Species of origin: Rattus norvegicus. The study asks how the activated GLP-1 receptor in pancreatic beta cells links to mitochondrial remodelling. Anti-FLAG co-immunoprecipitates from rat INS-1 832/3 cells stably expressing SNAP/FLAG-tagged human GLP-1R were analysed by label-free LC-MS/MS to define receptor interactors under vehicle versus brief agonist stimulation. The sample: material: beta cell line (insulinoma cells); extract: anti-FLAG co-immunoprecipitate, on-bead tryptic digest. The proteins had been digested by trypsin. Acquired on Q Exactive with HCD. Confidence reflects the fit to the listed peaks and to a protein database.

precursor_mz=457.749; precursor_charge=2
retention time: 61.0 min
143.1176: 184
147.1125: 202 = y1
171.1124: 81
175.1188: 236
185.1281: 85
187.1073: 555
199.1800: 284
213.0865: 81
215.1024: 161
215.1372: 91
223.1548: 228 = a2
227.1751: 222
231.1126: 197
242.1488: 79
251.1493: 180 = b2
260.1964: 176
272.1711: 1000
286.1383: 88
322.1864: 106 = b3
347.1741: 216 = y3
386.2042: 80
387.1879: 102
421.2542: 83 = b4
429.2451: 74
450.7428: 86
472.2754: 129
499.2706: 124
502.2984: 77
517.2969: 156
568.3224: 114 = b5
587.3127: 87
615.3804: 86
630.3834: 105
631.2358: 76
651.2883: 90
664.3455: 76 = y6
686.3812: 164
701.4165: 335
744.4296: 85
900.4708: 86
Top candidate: HIAVFPCK (0.99)
Modifications: none
Share of listed intensity explained: 18%
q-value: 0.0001